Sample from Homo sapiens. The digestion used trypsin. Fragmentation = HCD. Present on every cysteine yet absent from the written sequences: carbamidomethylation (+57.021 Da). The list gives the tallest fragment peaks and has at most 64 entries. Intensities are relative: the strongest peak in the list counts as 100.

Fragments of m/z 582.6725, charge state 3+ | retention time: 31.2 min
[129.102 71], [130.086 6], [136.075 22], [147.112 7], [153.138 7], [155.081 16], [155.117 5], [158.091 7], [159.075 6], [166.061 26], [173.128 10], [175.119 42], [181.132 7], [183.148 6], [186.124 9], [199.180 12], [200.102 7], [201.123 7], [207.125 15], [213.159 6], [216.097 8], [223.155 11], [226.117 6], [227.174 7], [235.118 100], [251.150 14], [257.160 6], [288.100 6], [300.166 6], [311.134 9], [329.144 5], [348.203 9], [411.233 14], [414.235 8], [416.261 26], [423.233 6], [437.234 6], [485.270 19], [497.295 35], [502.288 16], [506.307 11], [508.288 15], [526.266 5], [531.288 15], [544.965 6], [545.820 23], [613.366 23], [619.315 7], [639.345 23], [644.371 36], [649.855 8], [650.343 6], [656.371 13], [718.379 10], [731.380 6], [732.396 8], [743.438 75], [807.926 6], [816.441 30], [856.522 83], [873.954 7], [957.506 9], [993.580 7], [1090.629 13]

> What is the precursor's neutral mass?
Evaluating 3 × (m/z − 1.00728) gives 1744.996 Da.

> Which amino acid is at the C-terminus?
That is arginine (R).

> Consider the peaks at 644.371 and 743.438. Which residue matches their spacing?
Subtraction gives 99.067, which matches the residue mass of valine (V) (99.068).

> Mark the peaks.
175.119 = y1 +R, 416.261 = y3 +QL, 531.288 = y4 +D, 644.371 = y5 +L, 743.438 = y6 +V, 856.522 = y7 +L, 993.580 = y8 +H, 497.295 = y8++, 1090.629 = y9 +P, 545.820 = y9++, 300.166 = b3 +(carb)-KAG, 656.371 = b6 +KLD, 502.288 = b9++ +PHL, 158.091 = y1-NH3, 226.117 = b2-NH3, 411.233 = b4-NH3, 639.345 = b6-NH3, 437.234 = b8-NH3++, 186.124 = int(GK), 207.125 = int(PH-CO), 213.159 = int(LV), 223.155 = int(HL-CO), 235.118 = int(PH), 251.150 = int(HL), 257.160 = int(AGK), 348.203 = int(PHL), 414.235 = int(GKLD)

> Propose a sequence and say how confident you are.
(carb)-KAGKLDPHLVLDQLR [very strong]

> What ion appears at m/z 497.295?
mz=497.295; ion=y8++; description=the last 8 residues (HLVLDQLR), charge 2+